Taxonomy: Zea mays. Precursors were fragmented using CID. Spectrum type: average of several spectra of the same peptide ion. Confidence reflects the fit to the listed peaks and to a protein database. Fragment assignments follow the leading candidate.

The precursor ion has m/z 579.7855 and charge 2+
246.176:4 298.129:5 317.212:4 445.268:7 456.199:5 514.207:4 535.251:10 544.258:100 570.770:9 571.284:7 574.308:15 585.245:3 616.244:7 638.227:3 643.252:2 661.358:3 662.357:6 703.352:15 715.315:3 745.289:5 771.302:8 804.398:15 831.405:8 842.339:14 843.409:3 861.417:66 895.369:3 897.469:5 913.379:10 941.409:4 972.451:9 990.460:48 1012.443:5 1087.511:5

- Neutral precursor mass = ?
  1157.556 Da, where the mass equals 2 times (m/z − 1.00728).

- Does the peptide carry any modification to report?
  No reportable modification.

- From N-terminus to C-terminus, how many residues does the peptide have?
  Peptide length = 12 residues.

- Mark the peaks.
  y2 +VK = 246.176; y3 +A = 317.212; y5 +GA = 445.268; y6 +E = 574.308; y7 +E = 703.352; y8 +T = 804.398; y9 +G = 861.417; y10 +E = 990.460; y11 +P = 1087.511; y11^2+ = 544.258; b3 +APE = 298.129; b5 +GT = 456.199; b6 +E = 585.245; b8 +EG = 771.302; b9 +A = 842.339; b10 +A = 913.379; b11 +V = 1012.443; y9-H2O = 843.409; y10-H2O = 972.451; y11-H2O^2+ = 535.251; b10-H2O = 895.369; precursor-H2O^2+ = 570.770; internal PEGTE = 514.207; internal PEGTEE = 643.252

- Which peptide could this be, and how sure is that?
  APEGTEEGAAVK
Probability correct: 0.99

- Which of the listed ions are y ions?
  y2, y3, y5, y6, y7, y8, y9, y10 and y11.